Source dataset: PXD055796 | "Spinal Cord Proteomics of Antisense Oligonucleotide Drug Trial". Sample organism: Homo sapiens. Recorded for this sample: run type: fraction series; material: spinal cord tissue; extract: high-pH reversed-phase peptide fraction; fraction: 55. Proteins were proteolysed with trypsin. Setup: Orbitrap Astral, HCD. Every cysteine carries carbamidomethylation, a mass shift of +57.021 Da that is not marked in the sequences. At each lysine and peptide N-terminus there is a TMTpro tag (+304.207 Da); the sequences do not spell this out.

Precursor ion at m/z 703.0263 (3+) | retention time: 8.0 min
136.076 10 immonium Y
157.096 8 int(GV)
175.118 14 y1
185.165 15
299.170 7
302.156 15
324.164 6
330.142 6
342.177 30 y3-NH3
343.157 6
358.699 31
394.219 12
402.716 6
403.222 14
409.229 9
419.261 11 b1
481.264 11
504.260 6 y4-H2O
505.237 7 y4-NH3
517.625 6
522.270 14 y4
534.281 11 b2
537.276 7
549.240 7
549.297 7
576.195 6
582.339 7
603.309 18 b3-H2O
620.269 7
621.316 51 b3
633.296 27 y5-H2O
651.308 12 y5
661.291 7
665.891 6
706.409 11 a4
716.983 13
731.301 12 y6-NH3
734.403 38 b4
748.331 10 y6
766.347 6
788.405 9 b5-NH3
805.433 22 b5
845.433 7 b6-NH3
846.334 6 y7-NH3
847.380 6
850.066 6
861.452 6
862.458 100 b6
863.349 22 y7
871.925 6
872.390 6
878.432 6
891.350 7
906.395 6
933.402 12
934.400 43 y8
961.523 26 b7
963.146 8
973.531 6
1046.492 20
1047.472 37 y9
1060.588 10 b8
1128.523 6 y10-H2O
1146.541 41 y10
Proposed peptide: NDSLAGVVIADN[Ammonia-loss]EYPSR, 0.75
Observed mass: 2106.057 Da